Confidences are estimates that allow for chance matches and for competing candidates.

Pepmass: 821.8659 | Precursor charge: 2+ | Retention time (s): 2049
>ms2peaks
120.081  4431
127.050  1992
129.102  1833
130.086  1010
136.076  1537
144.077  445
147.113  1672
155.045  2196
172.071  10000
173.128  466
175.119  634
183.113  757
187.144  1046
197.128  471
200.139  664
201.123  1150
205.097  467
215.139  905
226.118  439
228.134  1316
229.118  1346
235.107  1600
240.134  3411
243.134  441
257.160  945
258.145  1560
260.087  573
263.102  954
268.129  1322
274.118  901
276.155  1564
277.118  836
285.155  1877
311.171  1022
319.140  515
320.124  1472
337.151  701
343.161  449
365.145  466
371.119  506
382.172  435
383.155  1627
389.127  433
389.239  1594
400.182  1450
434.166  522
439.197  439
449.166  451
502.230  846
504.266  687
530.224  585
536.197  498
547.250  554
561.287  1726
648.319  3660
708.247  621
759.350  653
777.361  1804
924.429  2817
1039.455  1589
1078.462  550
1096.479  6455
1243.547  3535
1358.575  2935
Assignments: y(1) 147.113, y(2) 276.155, y(3) 389.239, y(4) 504.266, y(5) 561.287, y(6) 648.319, y(7) 777.361, y(8) 924.429, y(9) 1039.455, y(10) 1096.479, y(11) 1243.547, y(12) 1358.575, b(2) 172.071, b(3) 285.155, b(4) 400.182, b(5) 547.250, y(1)-H2O 129.102, y(1)-NH3 130.086, y(2)-H2O 258.145, y(7)-H2O 759.350, y(10)-H2O 1078.462, b(2)-NH3 155.045, b(3)-NH3 268.129, b(4)-H2O 382.172, b(4)-NH3 383.155, b(5)-NH3 530.224, a(2) 144.077, a(3) 257.160, NL-CO internal 200.139, LD-CO internal 201.123, FG internal 205.097, IE-CO internal 215.139, NL internal 228.134, LD internal 229.118, DF-CO internal 235.107, IE internal 243.134, SGD internal 260.087, DF internal 263.102, FE internal 277.118, DFG internal 320.124, NLD internal 343.161, ESGD internal 389.127, GDFE internal 449.166, Imm-F 120.081
Best hit: GNLDFGDFESGDIEK (prob. 99%)
Intensity explained: 81%
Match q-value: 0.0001
Neutral mass: 1641.717 Da
Residues the ladder does not order: G1-N2

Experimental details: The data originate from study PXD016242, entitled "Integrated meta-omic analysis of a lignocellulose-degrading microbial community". Recorded for this sample: organism: SEM1b microbial consortium (Ruminiclostridium thermocellum, Coprothermobacter proteolyticus, Methanothermobacter thermautotrophicus and others); material: cells from culture; medium: spruce cellulose medium; time: 13 h. The digest was prepared with trypsin. Instrument: Q Exactive (fragmentation by HCD).